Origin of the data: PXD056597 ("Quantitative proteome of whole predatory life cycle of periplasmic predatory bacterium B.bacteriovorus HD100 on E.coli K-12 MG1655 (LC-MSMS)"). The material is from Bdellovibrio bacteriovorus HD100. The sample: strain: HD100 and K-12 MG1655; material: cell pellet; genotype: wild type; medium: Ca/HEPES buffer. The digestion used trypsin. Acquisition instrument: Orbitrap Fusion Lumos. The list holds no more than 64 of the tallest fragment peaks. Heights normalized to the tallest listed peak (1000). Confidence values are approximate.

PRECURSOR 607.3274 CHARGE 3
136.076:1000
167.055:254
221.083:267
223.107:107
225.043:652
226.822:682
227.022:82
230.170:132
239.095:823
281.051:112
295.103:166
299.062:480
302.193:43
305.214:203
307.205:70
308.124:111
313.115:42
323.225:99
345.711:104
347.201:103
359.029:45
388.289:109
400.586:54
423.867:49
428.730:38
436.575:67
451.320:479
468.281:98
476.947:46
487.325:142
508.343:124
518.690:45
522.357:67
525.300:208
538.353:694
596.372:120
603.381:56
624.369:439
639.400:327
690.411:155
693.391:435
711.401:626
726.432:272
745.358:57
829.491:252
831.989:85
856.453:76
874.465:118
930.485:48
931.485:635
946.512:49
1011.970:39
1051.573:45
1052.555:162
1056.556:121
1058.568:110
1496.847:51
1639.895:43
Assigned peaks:
451.32	y_1 +K(+304.21)
538.35	y_2 +S
639.40	y_3 +T
726.43	y_4 +S
946.51	y_6 +GY
468.28	b_1 +(+304.21)-Y
525.30	b_2 +G
624.37	b_3 +V
711.40	b_4 +S
874.47	b_5 +Y
931.49	b_6 +G
693.39	b_4-H2O
856.45	b_5-H2O
596.37	a_3
308.12	internal-SYG
136.08	imm. Y
305.21	whole tag
Top candidate: (+304.21)-YGVSYGYSTSK(+304.21) [0.99]
Precursor error: -2.5 ppm
Share of listed intensity explained: 49%
Bond coverage: 10 of 10
Protein match: Fido domain-containing protein (Bd2033, Q6MLH7)